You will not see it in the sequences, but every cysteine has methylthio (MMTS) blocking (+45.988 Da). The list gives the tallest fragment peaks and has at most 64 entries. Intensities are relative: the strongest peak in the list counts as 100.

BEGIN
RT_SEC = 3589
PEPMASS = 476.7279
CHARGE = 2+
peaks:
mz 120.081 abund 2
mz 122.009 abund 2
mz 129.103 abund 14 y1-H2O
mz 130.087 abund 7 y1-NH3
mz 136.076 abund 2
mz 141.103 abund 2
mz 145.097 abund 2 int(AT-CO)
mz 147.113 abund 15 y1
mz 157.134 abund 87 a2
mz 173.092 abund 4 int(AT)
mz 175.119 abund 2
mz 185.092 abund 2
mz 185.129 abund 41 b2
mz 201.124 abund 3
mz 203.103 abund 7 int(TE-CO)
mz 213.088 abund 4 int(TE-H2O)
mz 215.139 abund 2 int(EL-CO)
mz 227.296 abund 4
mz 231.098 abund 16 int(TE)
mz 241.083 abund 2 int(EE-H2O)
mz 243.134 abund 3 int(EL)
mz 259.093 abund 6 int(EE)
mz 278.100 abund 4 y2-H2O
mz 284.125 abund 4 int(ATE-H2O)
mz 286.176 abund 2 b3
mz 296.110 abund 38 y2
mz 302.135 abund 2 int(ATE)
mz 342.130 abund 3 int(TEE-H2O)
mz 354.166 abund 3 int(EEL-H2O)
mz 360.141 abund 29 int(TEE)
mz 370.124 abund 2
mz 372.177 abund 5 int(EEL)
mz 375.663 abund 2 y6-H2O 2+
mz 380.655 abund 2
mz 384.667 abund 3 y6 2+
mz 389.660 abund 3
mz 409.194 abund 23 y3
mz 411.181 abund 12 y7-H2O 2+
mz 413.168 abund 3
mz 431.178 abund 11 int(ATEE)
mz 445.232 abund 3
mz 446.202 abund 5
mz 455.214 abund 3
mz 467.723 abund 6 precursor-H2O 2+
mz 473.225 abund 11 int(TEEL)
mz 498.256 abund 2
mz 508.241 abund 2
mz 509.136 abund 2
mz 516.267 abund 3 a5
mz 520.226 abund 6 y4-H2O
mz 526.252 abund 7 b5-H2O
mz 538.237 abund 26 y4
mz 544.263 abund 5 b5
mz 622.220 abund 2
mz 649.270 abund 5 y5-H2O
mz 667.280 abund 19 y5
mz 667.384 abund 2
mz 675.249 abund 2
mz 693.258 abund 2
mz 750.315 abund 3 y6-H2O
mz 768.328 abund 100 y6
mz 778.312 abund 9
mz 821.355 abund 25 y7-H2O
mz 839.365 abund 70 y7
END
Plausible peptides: {"LATEELCK": "very strong, 99%"}
Elemental formula: C39H69N9O14S2; Calculated monoisotopic mass: 951.4405 Da; Mass error: +0.7 ppm; Explained intensity: 91%; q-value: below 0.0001

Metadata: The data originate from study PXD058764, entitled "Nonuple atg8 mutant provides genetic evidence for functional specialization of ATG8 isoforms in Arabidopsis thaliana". The biological material was derived from Arabidopsis thaliana. Recorded for this sample: strain: Col-0; material: seedlings, 7-day-old; extract: streptavidin pull-down of biotinylated proteins, on-bead trypsin digest. Enzyme: trypsin. MS/MS on Orbitrap Exploris 480, fragmentation by HCD.